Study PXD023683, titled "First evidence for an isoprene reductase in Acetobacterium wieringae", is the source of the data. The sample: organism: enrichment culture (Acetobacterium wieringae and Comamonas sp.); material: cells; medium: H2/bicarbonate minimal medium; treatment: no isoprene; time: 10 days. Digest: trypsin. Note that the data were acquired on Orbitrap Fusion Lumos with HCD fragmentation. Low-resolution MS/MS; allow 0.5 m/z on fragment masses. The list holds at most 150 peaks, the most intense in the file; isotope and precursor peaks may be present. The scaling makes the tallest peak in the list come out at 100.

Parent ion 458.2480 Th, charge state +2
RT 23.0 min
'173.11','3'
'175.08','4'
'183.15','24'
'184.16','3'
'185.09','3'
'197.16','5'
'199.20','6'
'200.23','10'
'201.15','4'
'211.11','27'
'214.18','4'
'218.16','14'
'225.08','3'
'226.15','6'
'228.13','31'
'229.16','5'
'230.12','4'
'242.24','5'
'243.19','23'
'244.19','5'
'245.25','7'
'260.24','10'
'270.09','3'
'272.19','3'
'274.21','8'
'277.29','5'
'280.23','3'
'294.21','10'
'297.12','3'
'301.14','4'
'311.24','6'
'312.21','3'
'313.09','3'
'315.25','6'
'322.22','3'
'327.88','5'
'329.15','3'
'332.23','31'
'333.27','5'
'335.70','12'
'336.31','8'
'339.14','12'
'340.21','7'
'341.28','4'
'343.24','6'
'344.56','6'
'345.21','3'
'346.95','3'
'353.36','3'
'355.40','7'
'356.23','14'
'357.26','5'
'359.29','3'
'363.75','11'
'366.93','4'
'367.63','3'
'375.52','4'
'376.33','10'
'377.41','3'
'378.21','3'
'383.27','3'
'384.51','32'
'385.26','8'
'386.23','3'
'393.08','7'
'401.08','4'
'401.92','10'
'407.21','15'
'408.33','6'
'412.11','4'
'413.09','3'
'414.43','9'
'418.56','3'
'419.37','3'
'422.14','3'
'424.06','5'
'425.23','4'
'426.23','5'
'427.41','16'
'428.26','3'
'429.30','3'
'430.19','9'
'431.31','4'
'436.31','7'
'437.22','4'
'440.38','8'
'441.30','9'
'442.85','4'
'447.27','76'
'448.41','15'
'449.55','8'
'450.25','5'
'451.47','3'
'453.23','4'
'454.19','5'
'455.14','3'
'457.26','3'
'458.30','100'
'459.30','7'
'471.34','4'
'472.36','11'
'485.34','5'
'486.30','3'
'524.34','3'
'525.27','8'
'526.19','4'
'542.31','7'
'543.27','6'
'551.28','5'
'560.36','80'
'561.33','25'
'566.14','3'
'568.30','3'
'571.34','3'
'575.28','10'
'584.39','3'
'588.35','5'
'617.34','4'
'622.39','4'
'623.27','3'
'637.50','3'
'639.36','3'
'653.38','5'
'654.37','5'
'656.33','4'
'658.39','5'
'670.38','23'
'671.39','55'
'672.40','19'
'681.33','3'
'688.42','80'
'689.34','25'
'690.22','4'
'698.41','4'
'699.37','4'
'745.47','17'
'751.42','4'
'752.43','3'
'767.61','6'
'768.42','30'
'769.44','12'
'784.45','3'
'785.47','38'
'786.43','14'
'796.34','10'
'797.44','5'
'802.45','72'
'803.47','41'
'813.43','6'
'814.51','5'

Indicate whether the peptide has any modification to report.
None.

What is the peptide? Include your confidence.
LNQLDNAK - near certain

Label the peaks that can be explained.
200.23 a2 or y2-H2O | 211.11 b2-NH3 | 218.16 y2 | 228.13 b2 | 332.23 y3 | 339.14 b3-NH3 | 356.23 b3 | 401.92 y7^2 | 429.30 y4-H2O | 430.19 y4-NH3 | 441.30 a4 | 447.27 y4 | 448.41 y4+i | 542.31 y5-H2O | 560.36 y5 | 561.33 y5+i | 584.39 b5 | 670.38 y6-H2O or a6 | 681.33 b6-NH3 | 688.42 y6 | 689.34 y6+i | 698.41 b6 | 751.42 b7-H2O | 784.45 y7-H2O | 802.45 y7 | 803.47 y7+i